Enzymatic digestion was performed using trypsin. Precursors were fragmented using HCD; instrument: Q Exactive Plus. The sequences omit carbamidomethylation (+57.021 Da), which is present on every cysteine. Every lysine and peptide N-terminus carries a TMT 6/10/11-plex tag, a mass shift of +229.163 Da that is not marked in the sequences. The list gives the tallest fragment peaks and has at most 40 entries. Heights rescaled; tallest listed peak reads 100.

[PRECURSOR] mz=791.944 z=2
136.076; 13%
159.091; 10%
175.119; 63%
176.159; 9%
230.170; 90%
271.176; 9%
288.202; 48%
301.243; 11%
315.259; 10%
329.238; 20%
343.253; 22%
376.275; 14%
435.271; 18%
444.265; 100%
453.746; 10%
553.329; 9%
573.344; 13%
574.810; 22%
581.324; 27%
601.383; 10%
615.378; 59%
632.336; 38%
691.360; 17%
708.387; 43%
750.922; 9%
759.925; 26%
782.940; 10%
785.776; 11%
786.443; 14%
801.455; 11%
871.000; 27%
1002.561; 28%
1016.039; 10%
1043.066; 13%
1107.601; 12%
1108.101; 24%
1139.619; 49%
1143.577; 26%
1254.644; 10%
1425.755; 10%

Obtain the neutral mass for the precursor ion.
With 1.00728 as the proton mass, (m/z − 1.00728) × 2 = 1581.873 Da.

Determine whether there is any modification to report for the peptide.
No.

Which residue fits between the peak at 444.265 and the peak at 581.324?
The separation is 137.059, consistent with histidine (H) at residue mass 137.059.

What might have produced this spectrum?
VDHPDIIEFIR (0.99)

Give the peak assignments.
444.27 [b2] | 230.17 [intact tag] | 175.12 [y1] | 1139.62 [y9] | 288.20 [y2] | 1002.56 [y8] | 581.32 [b3] | 574.81 [b8++] | 329.24 [b1] | 435.27 [y3] | 301.24 [a1] | 782.94 [p-H2O++] | 453.75 [b6++] | 1254.64 [y10] | 271.18 [y2-NH3] | 553.33 [a3]

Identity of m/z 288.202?
For m/z 288.202, the assignment is y2: the last 2 residues (IR), charge 1+.

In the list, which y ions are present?
y1, y2, y3, y8, y9 and y10.

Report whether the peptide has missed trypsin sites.
Missed cleavages: none.